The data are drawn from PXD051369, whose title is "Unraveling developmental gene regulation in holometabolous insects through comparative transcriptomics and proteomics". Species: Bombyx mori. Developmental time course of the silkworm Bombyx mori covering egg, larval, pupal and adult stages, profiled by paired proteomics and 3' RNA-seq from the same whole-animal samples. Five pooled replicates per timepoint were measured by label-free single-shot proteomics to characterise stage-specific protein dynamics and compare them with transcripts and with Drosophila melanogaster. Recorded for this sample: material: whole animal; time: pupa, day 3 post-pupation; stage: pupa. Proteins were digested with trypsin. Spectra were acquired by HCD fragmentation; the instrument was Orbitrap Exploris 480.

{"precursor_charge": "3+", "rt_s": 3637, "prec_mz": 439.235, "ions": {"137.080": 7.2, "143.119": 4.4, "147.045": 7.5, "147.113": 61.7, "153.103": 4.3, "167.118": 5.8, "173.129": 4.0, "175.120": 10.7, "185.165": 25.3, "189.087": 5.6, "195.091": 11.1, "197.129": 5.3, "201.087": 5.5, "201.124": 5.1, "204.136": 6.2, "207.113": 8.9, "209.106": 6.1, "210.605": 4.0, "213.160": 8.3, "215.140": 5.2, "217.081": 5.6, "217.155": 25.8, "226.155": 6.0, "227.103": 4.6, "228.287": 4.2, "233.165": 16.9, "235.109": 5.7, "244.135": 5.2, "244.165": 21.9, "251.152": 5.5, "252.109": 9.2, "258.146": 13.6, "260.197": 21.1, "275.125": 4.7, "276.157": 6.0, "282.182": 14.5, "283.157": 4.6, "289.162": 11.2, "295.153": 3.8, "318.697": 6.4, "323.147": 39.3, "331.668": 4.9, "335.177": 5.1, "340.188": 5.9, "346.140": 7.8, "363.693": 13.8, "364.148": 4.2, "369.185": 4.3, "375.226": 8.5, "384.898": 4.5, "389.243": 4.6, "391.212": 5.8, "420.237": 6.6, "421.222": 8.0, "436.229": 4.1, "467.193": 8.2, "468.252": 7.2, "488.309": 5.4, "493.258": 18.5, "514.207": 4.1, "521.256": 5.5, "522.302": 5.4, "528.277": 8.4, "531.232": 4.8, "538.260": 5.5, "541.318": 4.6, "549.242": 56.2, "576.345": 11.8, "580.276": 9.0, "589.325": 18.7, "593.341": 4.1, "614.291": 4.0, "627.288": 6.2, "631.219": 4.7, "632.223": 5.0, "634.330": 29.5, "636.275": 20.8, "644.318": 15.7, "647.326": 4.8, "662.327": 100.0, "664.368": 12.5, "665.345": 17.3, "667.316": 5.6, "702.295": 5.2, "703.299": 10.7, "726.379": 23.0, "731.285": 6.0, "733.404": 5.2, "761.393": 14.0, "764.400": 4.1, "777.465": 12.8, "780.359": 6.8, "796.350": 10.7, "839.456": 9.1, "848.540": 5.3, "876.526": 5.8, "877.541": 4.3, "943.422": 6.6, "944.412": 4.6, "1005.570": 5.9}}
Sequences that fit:
#1 IFSEIHAEELK [0.99]
Explained intensity: 17%
Stretches of unproven order: I1-F2, S3-E4, A7-E8
Peak annotations:
y1: 147.113
a2: 233.165
y2: 260.197
y6^2: 363.693
y3: 389.243
y7^2: 420.237
y9^2: 528.277
y5: 589.325
y6: 726.379
y7: 839.456